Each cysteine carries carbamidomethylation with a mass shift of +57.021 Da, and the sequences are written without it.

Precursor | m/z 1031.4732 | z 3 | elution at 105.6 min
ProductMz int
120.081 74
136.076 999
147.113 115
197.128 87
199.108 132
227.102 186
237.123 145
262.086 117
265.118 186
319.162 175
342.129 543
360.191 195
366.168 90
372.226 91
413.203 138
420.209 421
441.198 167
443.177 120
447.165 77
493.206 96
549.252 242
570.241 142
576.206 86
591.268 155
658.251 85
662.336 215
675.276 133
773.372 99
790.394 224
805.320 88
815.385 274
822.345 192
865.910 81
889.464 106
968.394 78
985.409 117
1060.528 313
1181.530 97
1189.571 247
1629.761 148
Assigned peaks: imm(Y) 136.076, int(PED) 342.129, y4 420.209, y10 1060.528, y15^2 815.385, y11 1189.571, y5 549.252, y7 790.394, y6 662.336, b7 822.345, int(TY) 265.118, int(PE) 227.102, y3 319.162, int(PEDV) 441.198, y15 1629.761, int(TY-CO) 237.123, int(PEDVE) 570.241, b6 675.276, int(TP) 199.108, int(TPED) 443.177, b2 262.086, b8 985.409, y1 147.113, y8 889.464, y7-NH3 773.372, b10-H2O 1181.530, int(TYT) 366.168, b7-NH3 805.320, b5 576.206, b6-NH3 658.251, y16^2 865.910, b4 447.165, imm(F) 120.081
Top hit: M(+15.99)NGQEVFYLTYTPEDVEGNVQLETGDK
Certainty: 99%
Formula: C134H202N32O50S
Explained intensity: 88%
Cleavages seen: 17 of 26
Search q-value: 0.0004

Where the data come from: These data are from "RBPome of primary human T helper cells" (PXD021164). The analysed material came from Homo sapiens. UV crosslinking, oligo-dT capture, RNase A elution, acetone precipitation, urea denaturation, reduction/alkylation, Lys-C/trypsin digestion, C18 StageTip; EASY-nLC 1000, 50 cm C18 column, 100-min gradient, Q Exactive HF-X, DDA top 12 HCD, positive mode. Recorded for this sample: material: CD4+ T helper cells (TH0 culture); treatment: UV crosslinking; extract: oligo-dT RNA interactome capture eluate, RNase treated. The protease used was trypsin. Precursor fragmentation: HCD.